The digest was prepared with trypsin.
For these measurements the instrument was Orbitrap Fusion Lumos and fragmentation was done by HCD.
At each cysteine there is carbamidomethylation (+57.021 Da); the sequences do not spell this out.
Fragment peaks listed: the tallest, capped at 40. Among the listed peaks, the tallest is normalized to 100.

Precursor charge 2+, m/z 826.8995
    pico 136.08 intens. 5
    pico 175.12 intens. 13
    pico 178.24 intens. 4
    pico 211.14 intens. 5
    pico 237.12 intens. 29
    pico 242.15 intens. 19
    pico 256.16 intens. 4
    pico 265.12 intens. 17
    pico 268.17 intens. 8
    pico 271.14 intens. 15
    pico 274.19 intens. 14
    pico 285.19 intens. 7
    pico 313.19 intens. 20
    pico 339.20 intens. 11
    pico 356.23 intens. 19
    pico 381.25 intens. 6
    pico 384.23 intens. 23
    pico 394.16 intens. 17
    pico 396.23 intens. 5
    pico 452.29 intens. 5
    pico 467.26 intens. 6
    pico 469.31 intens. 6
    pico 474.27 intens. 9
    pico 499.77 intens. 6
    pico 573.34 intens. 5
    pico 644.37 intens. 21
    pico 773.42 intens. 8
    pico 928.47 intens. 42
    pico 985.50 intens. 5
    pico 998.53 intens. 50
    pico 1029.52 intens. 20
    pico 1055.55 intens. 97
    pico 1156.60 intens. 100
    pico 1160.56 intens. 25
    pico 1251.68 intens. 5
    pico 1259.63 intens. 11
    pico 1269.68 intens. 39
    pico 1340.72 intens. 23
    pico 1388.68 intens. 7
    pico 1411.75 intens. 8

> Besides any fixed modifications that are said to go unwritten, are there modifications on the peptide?
No modifications to list.

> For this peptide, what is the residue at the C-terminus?
Arginine, i.e. R.

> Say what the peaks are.
175.12 y(1)+ +R, 474.27 y(4)+ +GLE, 573.34 y(5)+ +V, 928.47 y(8)+ +PEE, 1029.52 y(9)+ +T, 1160.56 y(10)+ +M, 1259.63 y(11)+ +V, 1388.68 y(12)+ +E, 265.12 b(2)+ +TY, 394.16 b(3)+ +E, 237.12 a(2)+, 136.08 immonium Y

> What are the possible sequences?
TYEVMTPEEVGLER
Reliability: very high

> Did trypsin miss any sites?
Zero missed sites.

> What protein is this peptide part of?
Pyruvate carboxyltransferase (Moth_1938, Q2RH53), residues 299 to 312; the same sequence is also encoded elsewhere (other genes: 2).